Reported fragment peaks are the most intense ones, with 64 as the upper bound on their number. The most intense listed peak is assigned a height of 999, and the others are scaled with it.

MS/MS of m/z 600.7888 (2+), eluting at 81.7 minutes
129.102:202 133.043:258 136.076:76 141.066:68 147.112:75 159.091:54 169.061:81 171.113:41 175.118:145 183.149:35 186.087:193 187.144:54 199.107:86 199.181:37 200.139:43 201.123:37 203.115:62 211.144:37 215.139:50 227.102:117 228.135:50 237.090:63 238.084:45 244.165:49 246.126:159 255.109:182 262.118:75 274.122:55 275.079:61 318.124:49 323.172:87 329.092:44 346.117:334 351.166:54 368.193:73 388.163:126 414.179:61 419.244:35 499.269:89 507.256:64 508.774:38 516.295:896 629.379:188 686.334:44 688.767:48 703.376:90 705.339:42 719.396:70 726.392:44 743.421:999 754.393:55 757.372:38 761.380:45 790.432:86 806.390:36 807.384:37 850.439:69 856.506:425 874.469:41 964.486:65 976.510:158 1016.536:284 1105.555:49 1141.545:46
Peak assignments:
mz,ion
237.090,y2
507.256,b5
703.376,b7
850.439,b8
964.486,b9
Plausible peptides:
#1 SGSKFPVFNMS | 65%

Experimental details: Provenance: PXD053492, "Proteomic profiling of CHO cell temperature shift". Sample from Cricetulus griseus. Recorded for this sample: strain: CHO-K1 (monoclonal antibody producing); material: cells; medium: SFM-II; treatment: temperature shift to 31 °C. The protease used was trypsin. Mass spectrometer: Orbitrap Eclipse. Fragmentation method: HCD.